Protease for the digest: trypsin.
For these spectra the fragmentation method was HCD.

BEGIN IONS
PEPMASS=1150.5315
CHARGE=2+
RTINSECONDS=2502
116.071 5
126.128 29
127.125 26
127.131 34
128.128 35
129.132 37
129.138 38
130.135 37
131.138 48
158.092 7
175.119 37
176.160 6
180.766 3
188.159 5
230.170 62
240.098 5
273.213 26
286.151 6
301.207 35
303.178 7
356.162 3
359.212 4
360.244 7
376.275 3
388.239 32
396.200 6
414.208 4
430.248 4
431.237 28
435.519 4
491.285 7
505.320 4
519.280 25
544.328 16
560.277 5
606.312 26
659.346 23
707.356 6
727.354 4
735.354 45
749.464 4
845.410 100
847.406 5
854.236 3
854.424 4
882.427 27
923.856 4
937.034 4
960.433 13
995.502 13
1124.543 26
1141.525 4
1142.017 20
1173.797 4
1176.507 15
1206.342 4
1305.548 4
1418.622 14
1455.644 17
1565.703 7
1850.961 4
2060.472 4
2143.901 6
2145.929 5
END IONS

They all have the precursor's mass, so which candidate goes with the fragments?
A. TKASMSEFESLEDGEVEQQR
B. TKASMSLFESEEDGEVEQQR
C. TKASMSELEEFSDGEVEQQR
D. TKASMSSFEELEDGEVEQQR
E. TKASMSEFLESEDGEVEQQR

Candidate E, TKASMSEFLESEDGEVEQQR.

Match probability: 90%
Annotated peaks: y7 (845.410); y1 (175.119); y3 (431.237); b10 (1124.543); y5 (659.346); p-NH3++ (1142.017); b13 (1455.644); y10 (1176.507); y12 (1418.622); b9 (995.502); y8 (960.433); y1-NH3 (158.092); y13 (1565.703); y2 (303.178); y2-NH3 (286.151); y4 (560.277); y3-NH3 (414.208); p-H2O++ (1141.525); y11 (1305.548)